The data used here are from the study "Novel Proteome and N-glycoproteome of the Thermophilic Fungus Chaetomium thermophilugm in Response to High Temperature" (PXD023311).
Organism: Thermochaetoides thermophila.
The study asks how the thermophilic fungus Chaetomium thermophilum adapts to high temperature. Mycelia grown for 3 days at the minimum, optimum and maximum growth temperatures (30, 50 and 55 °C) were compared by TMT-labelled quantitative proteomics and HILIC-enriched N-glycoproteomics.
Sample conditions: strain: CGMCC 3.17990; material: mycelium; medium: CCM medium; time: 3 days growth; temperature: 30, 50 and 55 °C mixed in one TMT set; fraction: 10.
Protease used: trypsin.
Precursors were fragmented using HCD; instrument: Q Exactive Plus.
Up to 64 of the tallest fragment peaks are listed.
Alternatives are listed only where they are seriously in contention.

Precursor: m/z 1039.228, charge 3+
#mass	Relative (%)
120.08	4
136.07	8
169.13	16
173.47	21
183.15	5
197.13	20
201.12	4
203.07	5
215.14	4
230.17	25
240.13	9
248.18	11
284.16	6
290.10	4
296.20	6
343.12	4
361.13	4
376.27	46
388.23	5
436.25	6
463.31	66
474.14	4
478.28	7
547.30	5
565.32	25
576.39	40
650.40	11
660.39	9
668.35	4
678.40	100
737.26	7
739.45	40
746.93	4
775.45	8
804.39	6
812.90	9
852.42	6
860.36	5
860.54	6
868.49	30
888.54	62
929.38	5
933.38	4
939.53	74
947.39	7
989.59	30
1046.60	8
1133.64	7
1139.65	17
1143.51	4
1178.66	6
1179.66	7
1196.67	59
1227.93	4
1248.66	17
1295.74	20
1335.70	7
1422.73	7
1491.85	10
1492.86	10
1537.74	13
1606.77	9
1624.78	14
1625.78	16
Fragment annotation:
ion	m/z
y1 +K[TMT6plex]	376.27
y2 +S	463.31
y3 +L	576.39
y4 +Y	739.45
y5 +E	868.49
y6 +A	939.53
y8 +TV	1139.65
y9 +G	1196.67
y10 +V	1295.74
y12 +PV	1491.85
b2 +[TMT6plex]-TF	478.28
b3 +S	565.32
b4 +L	678.40
b5 +P	775.45
b6 +I	888.54
b7 +T	989.59
b8 +G	1046.60
b9 +S	1133.64
b10 +D	1248.66
b11 +S	1335.70
b12 +S	1422.73
b13 +D	1537.74
b14 +S	1624.78
y9-H2O	1178.66
b3-H2O	547.30
b4-H2O	660.39
b14-H2O	1606.77
a4	650.40
a6	860.54
internal PV-CO	169.13
internal PV	197.13
internal SL	201.12
internal SD	203.07
internal IT	215.14
internal SPV	284.16
internal SDS	290.10
internal PVV	296.20
internal TGSD	361.13
imm(F)	120.08
imm(Y)	136.07
tag ion	230.17
y9-H2O+i	1179.66
y12+i	1492.86
b14+i	1625.78
First choice: [TMT6plex]-TFSLPITGSDSSDSPVVGTVAEYLSK[TMT6plex] (confidence 90%)
Formula: C133[13C]8H225N29[15N]2O47
Share of listed intensity explained: 87%
Bonds covered: 22 of 25
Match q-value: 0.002
Taxon: Chaetomium thermophilum
Neutral mass: 3114.662 Da
Order not fixed by the main ion series: T1-F2, P15-V16, T19-V20